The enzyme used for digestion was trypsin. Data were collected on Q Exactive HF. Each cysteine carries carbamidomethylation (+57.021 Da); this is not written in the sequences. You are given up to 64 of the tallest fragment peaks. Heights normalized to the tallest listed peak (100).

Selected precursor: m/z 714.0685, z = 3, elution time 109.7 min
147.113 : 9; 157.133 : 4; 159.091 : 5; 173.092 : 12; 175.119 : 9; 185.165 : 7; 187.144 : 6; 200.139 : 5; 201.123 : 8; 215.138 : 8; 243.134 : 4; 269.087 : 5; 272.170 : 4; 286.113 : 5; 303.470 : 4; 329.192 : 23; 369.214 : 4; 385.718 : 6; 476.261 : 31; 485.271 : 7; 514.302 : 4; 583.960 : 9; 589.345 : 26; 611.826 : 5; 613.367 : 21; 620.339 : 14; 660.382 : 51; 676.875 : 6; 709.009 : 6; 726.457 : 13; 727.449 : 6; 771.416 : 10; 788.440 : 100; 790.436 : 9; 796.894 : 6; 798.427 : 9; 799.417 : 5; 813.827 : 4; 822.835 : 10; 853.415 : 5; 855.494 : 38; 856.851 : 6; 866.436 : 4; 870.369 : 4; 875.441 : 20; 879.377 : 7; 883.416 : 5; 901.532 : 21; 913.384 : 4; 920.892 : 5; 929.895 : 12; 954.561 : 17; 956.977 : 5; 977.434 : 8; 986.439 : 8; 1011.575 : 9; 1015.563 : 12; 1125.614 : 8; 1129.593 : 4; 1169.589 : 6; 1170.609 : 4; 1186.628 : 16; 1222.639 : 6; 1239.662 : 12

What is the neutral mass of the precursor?
With 1.00728 as the proton mass, (m/z − 1.00728) × 3 = 2139.184 Da.

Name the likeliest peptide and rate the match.
KLGASGVLEVGNNIQAIFGPR
Conf.: almost certain
Runners-up: none found

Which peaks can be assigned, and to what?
{"175.119": "y1", "272.170": "y2", "329.192": "y3", "476.261": "y4", "589.345": "y5", "660.382": "y6", "788.440": "y7", "901.532": "y8", "1015.563": "y9", "1129.593": "y10", "1186.628": "y11", "514.302": "b6", "613.367": "b7", "726.457": "b8", "855.494": "b9", "954.561": "b10", "1011.575": "b11", "1125.614": "b12", "1239.662": "b13", "620.339": "b13^2+", "676.875": "b14^2+", "771.416": "y7-NH3", "1169.589": "y11-NH3", "1222.639": "b13-NH3", "611.826": "b13-NH3^2+", "215.138": "internal-LE-CO", "243.134": "internal-LE", "286.113": "internal-GNN"}

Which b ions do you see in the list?
b6, b7, b8, b9, b10, b11, b12, b13 and b14.

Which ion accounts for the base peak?
The ion y7 accounts for m/z 788.440: the last 7 residues (QAIFGPR), charge 1+.

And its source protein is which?
PTS system glucose-specific transporter subunit IICBA (BATR1942_04710, A0ABM5LVL4), residues 482 to 502.